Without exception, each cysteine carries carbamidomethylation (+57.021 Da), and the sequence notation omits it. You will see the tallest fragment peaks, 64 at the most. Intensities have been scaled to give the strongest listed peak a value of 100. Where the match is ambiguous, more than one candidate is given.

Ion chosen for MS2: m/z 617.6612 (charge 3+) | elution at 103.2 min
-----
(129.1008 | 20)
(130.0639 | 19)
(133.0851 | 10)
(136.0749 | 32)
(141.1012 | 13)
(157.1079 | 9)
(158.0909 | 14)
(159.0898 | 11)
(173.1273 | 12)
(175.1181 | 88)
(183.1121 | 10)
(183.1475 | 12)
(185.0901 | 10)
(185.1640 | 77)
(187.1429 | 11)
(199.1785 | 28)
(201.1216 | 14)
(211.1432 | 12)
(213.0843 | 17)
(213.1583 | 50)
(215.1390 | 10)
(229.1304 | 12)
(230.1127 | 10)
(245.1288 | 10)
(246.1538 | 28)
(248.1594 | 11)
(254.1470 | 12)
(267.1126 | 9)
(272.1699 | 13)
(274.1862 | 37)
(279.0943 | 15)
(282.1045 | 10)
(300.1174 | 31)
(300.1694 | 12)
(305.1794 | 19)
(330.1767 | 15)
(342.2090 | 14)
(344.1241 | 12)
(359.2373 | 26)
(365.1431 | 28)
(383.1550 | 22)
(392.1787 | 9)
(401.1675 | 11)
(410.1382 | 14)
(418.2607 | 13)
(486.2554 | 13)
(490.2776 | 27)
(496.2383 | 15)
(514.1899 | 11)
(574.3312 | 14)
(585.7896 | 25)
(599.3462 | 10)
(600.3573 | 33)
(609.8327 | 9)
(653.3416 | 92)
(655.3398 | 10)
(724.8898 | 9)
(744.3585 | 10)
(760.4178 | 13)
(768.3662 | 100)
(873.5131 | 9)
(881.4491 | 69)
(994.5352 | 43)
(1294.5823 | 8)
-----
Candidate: VIMPDSTILIDYMLAR (0.99)
Modifications: none; Matched intensity: 61%; Source protein: Adenylosuccinate lyase (purB, A0A0K2G9V1); Taxon: Nitrospira moscoviensis; Measured neutral mass: 1849.962 Da; Residues whose order the peaks leave open: V1-I2, M3-T7
Explained peaks: 136.0749 -> immonium Y | 157.1079 -> y1-18 | 158.0909 -> y1-17 | 175.1181 -> y1 | 185.0901 -> int. PD-28 | 185.1640 -> a2 | 187.1429 -> int. TI-28 | 213.0843 -> int. PD | 213.1583 -> b2 | 215.1390 -> int. TI | 229.1304 -> y2-17 | 245.1288 -> int. IM | 246.1538 -> y2 | 279.0943 -> int. DY | 282.1045 -> int. PDS-18 | 300.1174 -> int. PDS | 342.2090 -> y3-17 | 344.1241 -> int. MPD | 359.2373 -> y3 | 392.1787 -> int. IDY | 401.1675 -> int. PDST | 410.1382 -> int. DYM | 490.2776 -> y4 | 653.3416 -> y5 | 744.3585 -> b7 | 768.3662 -> y6 | 881.4491 -> y7 | 994.5352 -> y8

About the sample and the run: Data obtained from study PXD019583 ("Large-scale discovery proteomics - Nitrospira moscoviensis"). In terms of species, the sample is from Nitrospira moscoviensis. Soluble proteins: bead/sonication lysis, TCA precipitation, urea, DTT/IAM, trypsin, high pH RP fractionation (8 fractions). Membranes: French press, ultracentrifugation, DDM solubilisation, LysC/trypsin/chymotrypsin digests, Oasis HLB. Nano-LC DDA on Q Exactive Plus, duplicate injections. Sample details: run type: fraction series; strain: M-1; genome: NZ_CP011801.1; material: cells; medium: NOB mineral salts medium with nitrite; setting: membrane bioreactor, steady state; extract: soluble protein fraction, high pH reversed-phase fractionated; fraction: high pH fraction 8. Protein digestion was performed with trypsin.